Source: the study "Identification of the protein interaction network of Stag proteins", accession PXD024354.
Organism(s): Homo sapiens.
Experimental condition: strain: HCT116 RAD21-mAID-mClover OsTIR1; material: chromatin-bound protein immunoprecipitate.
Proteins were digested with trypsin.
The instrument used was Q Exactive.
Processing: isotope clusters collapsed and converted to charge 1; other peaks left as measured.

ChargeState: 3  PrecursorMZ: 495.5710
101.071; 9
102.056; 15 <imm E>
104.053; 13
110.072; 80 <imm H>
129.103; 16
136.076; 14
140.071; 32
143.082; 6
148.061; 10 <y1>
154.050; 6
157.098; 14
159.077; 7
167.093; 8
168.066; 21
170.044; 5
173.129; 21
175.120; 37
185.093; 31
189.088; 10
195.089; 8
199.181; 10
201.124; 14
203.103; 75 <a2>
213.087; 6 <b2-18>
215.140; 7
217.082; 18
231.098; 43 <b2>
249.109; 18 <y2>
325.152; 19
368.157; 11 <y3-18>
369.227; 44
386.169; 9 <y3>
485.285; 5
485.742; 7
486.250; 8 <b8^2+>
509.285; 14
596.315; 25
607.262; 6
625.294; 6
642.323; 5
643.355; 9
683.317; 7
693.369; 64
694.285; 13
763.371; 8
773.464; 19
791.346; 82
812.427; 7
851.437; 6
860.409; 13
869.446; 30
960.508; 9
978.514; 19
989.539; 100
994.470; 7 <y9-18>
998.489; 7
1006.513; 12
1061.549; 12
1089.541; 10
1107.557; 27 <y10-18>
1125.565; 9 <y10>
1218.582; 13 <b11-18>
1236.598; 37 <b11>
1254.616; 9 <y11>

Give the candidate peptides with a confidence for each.
TEELNREVAGHTE
Confidence: near certain
Other possibilities: none close

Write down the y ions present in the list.
y1, y2, y3, y10 and y11.

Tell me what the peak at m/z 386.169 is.
Peak m/z 386.169 -> y3: the last 3 residues (HTE), charge 1+.

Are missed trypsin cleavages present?
Yes, 1; the enzyme did not cut after R6.

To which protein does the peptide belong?
Keratin, type I cytoskeletal 19 (KRT19, P08727), residues 275 to 287.